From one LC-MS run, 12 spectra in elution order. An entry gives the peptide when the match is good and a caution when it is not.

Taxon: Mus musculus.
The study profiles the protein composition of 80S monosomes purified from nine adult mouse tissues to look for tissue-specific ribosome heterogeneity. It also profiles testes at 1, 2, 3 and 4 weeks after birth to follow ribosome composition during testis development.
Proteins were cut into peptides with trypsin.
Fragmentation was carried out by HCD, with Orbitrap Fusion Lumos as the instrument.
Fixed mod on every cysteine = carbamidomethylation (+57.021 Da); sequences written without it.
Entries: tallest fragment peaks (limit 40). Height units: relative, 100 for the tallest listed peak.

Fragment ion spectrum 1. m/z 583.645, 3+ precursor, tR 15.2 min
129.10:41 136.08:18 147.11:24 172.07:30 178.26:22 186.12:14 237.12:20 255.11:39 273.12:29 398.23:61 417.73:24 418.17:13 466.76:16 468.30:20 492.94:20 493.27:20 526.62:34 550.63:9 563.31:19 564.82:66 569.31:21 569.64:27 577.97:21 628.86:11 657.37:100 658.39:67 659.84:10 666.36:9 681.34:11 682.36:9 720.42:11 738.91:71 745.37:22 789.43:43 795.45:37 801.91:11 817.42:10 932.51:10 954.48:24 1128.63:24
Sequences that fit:
#1 [+43.0058]-GATYGKPVHHGVNQLK (highly likely, 85%)
Matched peaks: 129.10 [y1-H2O+] | 136.08 [Y immonium] | 147.11 [y1+] | 172.07 [b2+] | 186.12 [internal GK] | 255.11 [b3-H2O+] | 273.12 [b3+] | 398.23 [y7++] | 418.17 [b4-H2O+] | 466.76 [y8++] | 492.94 [y13+++] | 493.27 [y13+++ M+1] | 526.62 [y14+++] | 564.82 [y10++] | 577.97 [precursor-NH3+++] | 628.86 [y11++] | 657.37 [y12++] | 658.39 [y6+] | 681.34 [b13++] | 738.91 [y13++] | 745.37 [b14++] | 789.43 [y14++] | 795.45 [y7+] | 801.91 [b15++] | 817.42 [b8+] | 932.51 [y8+] | 954.48 [b9+] | 1128.63 [y10+]

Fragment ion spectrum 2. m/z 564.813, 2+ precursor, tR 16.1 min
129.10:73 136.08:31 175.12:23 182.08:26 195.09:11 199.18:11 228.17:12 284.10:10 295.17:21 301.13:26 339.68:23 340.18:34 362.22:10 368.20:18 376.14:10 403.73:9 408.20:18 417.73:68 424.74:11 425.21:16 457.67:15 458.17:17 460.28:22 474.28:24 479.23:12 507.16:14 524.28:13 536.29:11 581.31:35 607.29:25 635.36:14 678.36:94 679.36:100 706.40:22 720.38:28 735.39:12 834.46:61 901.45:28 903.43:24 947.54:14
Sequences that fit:
#1 VKGGGHVAQIY (almost certain, 99%)
Matched peaks: 136.08 [Y immonium] | 182.08 [y1+] | 228.17 [b2+] | 295.17 [y2+] | 417.73 [b9++] | 474.28 [b10++] | 536.29 [b6+] | 635.36 [b7+] | 706.40 [b8+] | 834.46 [b9+] | 901.45 [y9+] | 947.54 [b10+]

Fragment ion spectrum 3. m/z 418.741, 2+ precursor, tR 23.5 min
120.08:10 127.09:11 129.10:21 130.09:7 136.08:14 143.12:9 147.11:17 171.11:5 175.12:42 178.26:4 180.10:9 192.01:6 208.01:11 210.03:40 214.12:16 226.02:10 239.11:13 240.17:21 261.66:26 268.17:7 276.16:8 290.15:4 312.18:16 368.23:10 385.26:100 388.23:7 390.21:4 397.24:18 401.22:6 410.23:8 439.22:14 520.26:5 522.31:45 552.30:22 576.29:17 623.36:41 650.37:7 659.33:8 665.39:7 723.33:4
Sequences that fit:
#1 [+43.0058]-GLTHPIR (highly likely, 85%)
Matched peaks: 175.12 [y1+] | 214.12 [b2+] | 239.11 [internal TH] | 261.66 [y4++] | 312.18 [y5++] | 368.23 [y3-NH3+] | 385.26 [y3+] | 410.23 [precursor-NH3++] | 522.31 [y4+] | 623.36 [y5+]

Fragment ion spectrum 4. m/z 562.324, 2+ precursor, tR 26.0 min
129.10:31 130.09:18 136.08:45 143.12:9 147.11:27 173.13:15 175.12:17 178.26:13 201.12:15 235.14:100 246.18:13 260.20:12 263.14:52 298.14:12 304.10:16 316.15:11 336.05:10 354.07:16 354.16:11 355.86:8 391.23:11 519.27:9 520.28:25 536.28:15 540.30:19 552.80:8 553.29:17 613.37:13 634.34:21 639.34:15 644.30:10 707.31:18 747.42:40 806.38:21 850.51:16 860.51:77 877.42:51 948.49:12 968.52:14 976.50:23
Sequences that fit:
#1 YVLLEEKTK isolated at M+1 (almost certain, 99%)
Matched peaks: 129.10 [y1-H2O+] | 130.09 [y1-NH3+] | 136.08 [Y immonium] | 147.11 [y1+] | 235.14 [a2+] | 263.14 [b2+] | 634.34 [y5+] | 747.42 [y6+] | 860.51 [y7+]

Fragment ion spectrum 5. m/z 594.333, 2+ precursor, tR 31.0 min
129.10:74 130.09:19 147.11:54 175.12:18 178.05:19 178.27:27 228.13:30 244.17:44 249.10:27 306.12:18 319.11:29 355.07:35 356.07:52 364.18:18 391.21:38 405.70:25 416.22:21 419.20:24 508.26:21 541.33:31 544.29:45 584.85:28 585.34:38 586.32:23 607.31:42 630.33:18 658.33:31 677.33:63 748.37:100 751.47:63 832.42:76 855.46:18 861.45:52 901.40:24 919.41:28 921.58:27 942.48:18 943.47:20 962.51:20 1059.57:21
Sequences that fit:
#1 KGIQEIADSVK (more likely than not, 80%)
Matched peaks: 129.10 [y1-H2O+] | 130.09 [y1-NH3+] | 147.11 [y1+] | 585.34 [precursor-H2O++] | 855.46 [b8+] | 942.48 [b9+] | 1059.57 [y10+]

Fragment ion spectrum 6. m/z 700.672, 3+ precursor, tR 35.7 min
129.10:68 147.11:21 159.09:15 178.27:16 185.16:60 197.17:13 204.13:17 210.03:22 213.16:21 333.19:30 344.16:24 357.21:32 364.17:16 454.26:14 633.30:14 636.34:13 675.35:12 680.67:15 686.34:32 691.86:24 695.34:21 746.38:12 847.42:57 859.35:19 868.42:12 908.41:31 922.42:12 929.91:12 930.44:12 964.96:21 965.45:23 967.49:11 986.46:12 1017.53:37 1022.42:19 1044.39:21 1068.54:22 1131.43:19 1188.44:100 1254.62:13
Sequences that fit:
#1 KIEISQHAK[+43.0058]YTCSFCGK (less likely, 35%)
Matched peaks: 129.10 [y1-H2O+] | 147.11 [y1+] | 204.13 [y2+] | 364.17 [y3+] | 454.26 [b8++] | 859.35 [y7+] | 929.91 [y15++] | 986.46 [y16++] | 1022.42 [y8+]

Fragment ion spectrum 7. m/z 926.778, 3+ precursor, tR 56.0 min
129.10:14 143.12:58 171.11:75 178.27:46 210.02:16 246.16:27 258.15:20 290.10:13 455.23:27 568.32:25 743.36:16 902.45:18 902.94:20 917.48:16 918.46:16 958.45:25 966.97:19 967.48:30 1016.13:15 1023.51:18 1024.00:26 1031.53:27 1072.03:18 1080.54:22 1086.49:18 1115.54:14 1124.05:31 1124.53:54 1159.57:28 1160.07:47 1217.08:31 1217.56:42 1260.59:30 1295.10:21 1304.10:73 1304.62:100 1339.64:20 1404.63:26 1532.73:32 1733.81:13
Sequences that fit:
#1 VASSDASNIEASIKEEDNSYVINGHK isolated at M+1 (almost certain, 99%)
Matched peaks: 129.10 [y1-H2O+] | 143.12 [a2+] | 171.11 [b2+] | 258.15 [b3+] | 290.10 [internal SSD] | 455.23 [y4+] | 568.32 [y5+] | 743.36 [b15-NH3++] | 902.45 [y16++] | 917.48 [y8+] | 958.45 [y17-NH3++] | 966.97 [y17++] | 1023.51 [y18++] | 1031.53 [y9+] | 1072.03 [y19-NH3++] | 1080.54 [y19++] | 1115.54 [y20-NH3++] | 1124.05 [y20++] | 1159.57 [y21++] | 1160.07 [y21++ M+1] | 1217.08 [y22++] | 1260.59 [y23++] | 1295.10 [y24-H2O++] | 1304.10 [y24++] | 1339.64 [y25++] | 1404.63 [y12+] | 1532.73 [y13+]

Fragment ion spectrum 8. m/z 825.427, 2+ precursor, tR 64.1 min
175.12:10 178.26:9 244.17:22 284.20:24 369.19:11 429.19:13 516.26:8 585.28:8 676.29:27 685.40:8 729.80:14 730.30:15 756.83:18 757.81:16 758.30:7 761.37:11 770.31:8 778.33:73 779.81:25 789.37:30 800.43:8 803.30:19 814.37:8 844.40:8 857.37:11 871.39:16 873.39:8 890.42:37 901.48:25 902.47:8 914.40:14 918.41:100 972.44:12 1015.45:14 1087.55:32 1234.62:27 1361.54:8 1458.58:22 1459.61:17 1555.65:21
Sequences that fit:
#1 LGLMFWTDQGKQPK isolated at M+1 (almost certain, 99%)
Matched peaks: 244.17 [y2+] | 284.20 [b3+] | 685.40 [y6+] | 800.43 [y7+] | 901.48 [y8+] | 1087.55 [y9+] | 1234.62 [y10+]

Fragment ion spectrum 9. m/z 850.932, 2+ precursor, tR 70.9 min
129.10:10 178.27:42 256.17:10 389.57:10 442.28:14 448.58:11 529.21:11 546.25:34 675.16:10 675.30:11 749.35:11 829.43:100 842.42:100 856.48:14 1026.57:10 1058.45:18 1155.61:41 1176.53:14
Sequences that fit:
#1 [+43.0058]-IVLRLECVEPNCR (less likely, 35%)
Matched peaks: 129.10 [a1+] | 256.17 [b2+] | 529.21 [y4-NH3+] | 546.25 [y4+] | 675.30 [y5+] | 842.42 [precursor-NH3++] | 1026.57 [b8+] | 1155.61 [b9+] | 1176.53 [y9+]

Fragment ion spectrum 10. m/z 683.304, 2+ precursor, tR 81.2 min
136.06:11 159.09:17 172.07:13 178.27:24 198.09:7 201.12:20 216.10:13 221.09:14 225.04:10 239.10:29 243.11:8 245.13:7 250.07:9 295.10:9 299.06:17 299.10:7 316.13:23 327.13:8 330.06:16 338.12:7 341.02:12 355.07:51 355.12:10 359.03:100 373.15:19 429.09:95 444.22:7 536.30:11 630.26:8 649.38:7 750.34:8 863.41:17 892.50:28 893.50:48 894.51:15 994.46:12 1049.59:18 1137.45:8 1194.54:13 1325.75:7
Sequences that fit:
#1 [+43.0058]-QAEMLDDLMEK (about even, 40%)
Matched peaks: 172.07 [b1+] | 243.11 [b2+] | 750.34 [y6+] | 863.41 [y7+] | 994.46 [y8+] | 1194.54 [y10+]

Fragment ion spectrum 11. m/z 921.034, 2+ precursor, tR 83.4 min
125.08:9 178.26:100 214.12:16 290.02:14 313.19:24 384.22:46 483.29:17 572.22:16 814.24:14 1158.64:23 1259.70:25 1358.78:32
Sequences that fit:
#1 [+43.0058]-GLVAVVTGGASGLGLATAKR (about even, 40%)
Matched peaks: 214.12 [b2+] | 313.19 [b3+] | 384.22 [b4+] | 483.29 [b5+] | 1259.70 [y14+] | 1358.78 [y15+]

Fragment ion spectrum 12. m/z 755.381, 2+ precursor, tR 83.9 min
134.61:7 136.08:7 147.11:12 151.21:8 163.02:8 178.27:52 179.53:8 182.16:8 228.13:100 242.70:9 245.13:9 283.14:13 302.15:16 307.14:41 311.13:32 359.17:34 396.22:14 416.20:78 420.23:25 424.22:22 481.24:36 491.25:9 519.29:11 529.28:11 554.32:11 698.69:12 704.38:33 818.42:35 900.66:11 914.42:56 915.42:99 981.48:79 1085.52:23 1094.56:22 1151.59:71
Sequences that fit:
#1 [+43.0058]-ALMGLYNGQVLCK (highly likely, 90%)
Matched peaks: 136.08 [Y immonium] | 147.11 [y1+] | 228.13 [b2+] | 302.15 [internal LMG] | 307.14 [y2+] | 359.17 [b3+] | 416.20 [b4+] | 420.23 [y3+] | 491.25 [y8++] | 519.29 [y4+] | 529.28 [b5+] | 704.38 [y6+] | 818.42 [y7+] | 981.48 [y8+] | 1094.56 [y9+] | 1151.59 [y10+]